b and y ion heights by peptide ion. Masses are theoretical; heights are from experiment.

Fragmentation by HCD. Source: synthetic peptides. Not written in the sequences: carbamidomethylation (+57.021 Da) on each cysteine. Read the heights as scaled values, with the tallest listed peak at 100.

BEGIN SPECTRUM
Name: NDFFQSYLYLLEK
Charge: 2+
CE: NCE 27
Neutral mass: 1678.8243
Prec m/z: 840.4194
# m/z height Annotation
147.113 5 y1+
230.077 50 b2+
276.155 9 y2+
377.146 100 b3+
389.239 18 y3+
502.324 17 y4+
524.214 12 b4+
578.816 3 y9++
665.387 23 y5+
725.884 3 y11++
739.305 4 b6+
778.471 20 y6+
902.368 1 b7+
941.534 28 y7+
1015.452 2 b8+
1028.566 76 y8+
1156.625 68 y9+
1178.515 2 b9+
1291.599 2 b10+
1303.693 69 y10+
1450.762 17 y11+
END SPECTRUM

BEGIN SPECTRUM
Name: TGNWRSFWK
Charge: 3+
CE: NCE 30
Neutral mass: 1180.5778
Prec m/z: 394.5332
# m/z height Annotation
147.113 36 y1+
159.076 11 b2+
333.192 17 y2+
362.200 4 y5++
425.204 2 b7++
455.240 17 y6++
480.261 2 y3+
512.262 22 y7++
518.243 4 b8++
540.772 100 y8++
567.293 5 y4+
723.394 6 y5+
849.400 7 b7+
909.473 6 y6+
END SPECTRUM

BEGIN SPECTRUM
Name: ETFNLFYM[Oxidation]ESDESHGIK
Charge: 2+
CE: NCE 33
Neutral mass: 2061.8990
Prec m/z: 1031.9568
# m/z height Annotation
147.113 14 y1+
231.098 31 b2+
317.218 15 y3+
378.166 26 b3+
454.277 43 y4+
492.209 35 b4+
541.309 32 y5+
574.748 10 y10++
605.293 42 b5+
670.352 49 y6+
785.379 28 y7+
786.356 12 y13++
872.411 66 y8+
1001.453 47 y9+
1148.489 73 y10+
1311.552 100 y11+
1458.621 72 y12+
END SPECTRUM